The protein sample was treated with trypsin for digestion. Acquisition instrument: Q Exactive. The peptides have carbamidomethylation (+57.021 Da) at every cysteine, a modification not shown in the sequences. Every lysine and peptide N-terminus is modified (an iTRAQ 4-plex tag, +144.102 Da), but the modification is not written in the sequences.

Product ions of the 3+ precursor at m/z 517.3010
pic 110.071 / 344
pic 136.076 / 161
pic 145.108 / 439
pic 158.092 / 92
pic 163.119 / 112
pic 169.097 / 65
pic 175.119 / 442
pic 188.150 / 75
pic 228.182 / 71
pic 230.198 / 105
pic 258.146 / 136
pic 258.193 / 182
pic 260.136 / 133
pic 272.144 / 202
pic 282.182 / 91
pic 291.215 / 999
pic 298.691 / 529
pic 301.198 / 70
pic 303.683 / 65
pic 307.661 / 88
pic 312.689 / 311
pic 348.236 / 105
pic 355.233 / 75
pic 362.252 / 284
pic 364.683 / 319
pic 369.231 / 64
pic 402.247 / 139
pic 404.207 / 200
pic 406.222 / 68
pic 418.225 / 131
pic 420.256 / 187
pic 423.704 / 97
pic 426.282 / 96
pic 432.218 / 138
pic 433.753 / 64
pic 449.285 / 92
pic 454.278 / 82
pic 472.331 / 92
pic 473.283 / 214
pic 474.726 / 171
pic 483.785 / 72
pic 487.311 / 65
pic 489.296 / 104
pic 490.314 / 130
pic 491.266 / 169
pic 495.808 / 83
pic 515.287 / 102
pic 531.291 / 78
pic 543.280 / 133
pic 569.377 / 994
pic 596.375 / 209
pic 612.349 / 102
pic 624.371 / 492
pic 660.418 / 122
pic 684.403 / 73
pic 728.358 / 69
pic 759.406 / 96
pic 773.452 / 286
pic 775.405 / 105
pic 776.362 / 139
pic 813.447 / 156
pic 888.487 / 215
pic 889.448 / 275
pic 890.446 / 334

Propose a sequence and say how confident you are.
RVSHIEDPALIR 0.99

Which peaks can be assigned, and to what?
110.071  immonium H
145.108  tag ion
158.092  y1-NH3
175.119  y1
282.182  int PAL
303.683  b4-H2O++
312.689  b4++
369.231  b5++
433.753  b6++
487.311  b3
491.266  b7++
569.377  y5
596.375  a4
624.371  b4
684.403  y6
813.447  y7

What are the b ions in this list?
b3, b4, b5, b6 and b7.

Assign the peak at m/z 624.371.
m/z 624.371 is labelled b4, which refers to the first 4 residues (RVSH), charge 1+.